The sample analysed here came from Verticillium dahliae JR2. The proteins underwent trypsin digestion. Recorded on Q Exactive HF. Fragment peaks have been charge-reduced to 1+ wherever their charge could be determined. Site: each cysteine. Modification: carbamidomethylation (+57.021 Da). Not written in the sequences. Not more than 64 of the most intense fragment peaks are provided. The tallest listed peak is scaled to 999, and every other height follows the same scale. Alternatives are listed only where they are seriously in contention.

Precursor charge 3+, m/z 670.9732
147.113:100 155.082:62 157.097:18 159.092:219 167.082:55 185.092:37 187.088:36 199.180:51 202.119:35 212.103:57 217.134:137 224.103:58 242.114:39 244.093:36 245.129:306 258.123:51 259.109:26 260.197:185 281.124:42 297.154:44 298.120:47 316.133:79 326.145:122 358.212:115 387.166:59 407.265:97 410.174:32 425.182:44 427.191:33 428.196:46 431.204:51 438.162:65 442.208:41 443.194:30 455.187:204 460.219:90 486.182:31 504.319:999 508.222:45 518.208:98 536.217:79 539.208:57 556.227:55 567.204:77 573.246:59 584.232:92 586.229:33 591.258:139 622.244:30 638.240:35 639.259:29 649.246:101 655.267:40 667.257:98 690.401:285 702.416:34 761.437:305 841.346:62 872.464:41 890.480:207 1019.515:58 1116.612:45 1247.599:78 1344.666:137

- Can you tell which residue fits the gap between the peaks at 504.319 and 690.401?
  Gap: 186.082 | Match: tryptophan (W) | Residue mass: 186.079

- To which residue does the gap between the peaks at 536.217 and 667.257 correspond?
  Subtraction gives 131.040, which matches the residue mass of methionine (M) (131.040).

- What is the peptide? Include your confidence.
  1. YGPSMMPGGNEEAWPFIK: 99%

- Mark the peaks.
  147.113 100 y1
155.082 62 internal GP
157.097 18 internal PS-28
159.092 219 imm. W
167.082 55 internal PS-18
185.092 37 internal PS
187.088 36 none
199.180 51 none
202.119 35 none
212.103 57 internal PGG
217.134 137 internal PF-28
224.103 58 internal GPS-18
242.114 39 internal GPS
244.093 36 internal NE
245.129 306 internal PF
258.123 51 internal AW
259.109 26 none
260.197 185 y2
281.124 42 none
297.154 44 none
298.120 47 internal PSM-18
316.133 79 internal PSM
326.145 122 internal PGGN
358.212 115 internal PFI
387.166 59 b4-18
407.265 97 y3
410.174 32 none
425.182 44 none
427.191 33 none
428.196 46 none
431.204 51 none
438.162 65 none
442.208 41 none
443.194 30 none
455.187 204 internal PGGNE
460.219 90 none
486.182 31 none
504.319 999 y4
508.222 45 a5
518.208 98 b5-18
536.217 79 b5
539.208 57 none
556.227 55 none
567.204 77 none
573.246 59 none
584.232 92 internal PGGNEE
586.229 33 none
591.258 139 none
622.244 30 none
638.240 35 none
639.259 29 none
649.246 101 b6-18
655.267 40 none
667.257 98 b6
690.401 285 y5
702.416 34 none
761.437 305 y6
841.346 62 none
872.464 41 y7-18
890.480 207 y7
1019.515 58 y8
1116.612 45 none
1247.599 78 y11
1344.666 137 y12